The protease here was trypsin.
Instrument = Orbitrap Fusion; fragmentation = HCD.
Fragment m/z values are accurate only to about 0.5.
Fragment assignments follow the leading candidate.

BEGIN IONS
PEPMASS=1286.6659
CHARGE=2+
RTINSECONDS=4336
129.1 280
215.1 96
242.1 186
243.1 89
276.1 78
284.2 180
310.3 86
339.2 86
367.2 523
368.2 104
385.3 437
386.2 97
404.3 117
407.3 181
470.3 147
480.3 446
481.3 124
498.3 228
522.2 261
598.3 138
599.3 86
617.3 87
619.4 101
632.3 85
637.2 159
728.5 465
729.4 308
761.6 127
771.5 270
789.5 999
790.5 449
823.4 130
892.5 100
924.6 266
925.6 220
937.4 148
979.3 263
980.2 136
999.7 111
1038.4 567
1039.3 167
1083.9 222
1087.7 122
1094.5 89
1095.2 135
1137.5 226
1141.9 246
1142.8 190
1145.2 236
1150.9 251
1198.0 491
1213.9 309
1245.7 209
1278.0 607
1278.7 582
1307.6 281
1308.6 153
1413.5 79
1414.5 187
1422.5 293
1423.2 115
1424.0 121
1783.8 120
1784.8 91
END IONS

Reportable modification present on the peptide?
No, none to report.

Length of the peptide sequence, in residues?
22 residues long.

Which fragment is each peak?
y2 +EK (276.1) | y3 +M (407.3) | y4 +D (522.2) | y5 +D (637.2) | y6 +W (823.4) | y7 +N (937.4) | y8 +T (1038.4) | y9 +V (1137.5) | y11 +GI (1307.6) | y15 (1783.8) | y15++ (892.5) | y18++ +LKY (1094.5) | y19++ +T (1145.2) | b3 +GIL (284.2) | b4 +T (385.3) | b5 +L (498.3) | b7 +KY (789.5) | b9 +PI (999.7) | b21++ (1213.9) | y1-H2O (129.1) | b4-H2O (367.2) | b5-H2O (480.3) | b7-H2O (771.5) | a5 (470.3) | a6 (598.3) | a7 (761.6) | prec-H2O++ (1278.0) | b4-H2O isotope (368.2) | b4 isotope (386.2) | b5-H2O isotope (481.3) | b7 isotope (790.5) | y8 isotope (1039.3) | y11 isotope (1308.6) | y15 isotope (1784.8)

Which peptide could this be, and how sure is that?
GILTLKYPIEHGIVTNWDDMEK (confidence 0.99)